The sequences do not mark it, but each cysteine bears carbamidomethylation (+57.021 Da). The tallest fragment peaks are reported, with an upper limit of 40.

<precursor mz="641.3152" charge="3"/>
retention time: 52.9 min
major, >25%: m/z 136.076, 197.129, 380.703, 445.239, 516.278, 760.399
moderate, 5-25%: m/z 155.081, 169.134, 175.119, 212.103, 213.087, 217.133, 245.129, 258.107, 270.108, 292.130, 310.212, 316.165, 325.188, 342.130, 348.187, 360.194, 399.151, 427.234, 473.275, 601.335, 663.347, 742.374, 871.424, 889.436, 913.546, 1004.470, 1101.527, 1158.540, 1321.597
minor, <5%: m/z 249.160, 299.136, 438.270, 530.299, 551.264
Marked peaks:
mz,ion
348.187,y4
445.239,y5
516.278,y6
663.347,y7
760.399,y8
380.703,y8++
889.436,y9
1004.470,y10
1101.527,y11
551.264,y11++
1158.540,y12
1321.597,y13
292.130,b3
601.335,b6
427.234,y5-H2O
871.424,y9-H2O
155.081,internal GP
169.134,internal PV-CO
197.129,internal PV
212.103,internal PGG
213.087,internal PD
217.133,internal PF-CO
245.129,internal PF
270.108,internal GPD
299.136,internal PGGS
310.212,internal PVL
316.165,internal PFA
342.130,internal PDE
360.194,internal YPV
399.151,internal GPDE
473.275,internal YPVL
530.299,internal PVLYG
136.076,imm Y
Likeliest peptide: GAYPVLYGPDEPFAPGGSK
Match confidence: firm, 99%
Next best: -
Monoisotopic mass: 1920.9258 Da | Explained intensity: 93% | Backbone bonds with an ion: 11 of 18 | Source protein: Transketolase (TK) (tktB, Q0RP63) | Precursor neutral mass: 1920.924 Da

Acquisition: Organism(s): Frankia alni ACN14a. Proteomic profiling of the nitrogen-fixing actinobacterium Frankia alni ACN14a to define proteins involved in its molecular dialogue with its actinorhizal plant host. Sample details: strain: ACN14a. The proteins were cleaved with trypsin. Recorded on Q Exactive.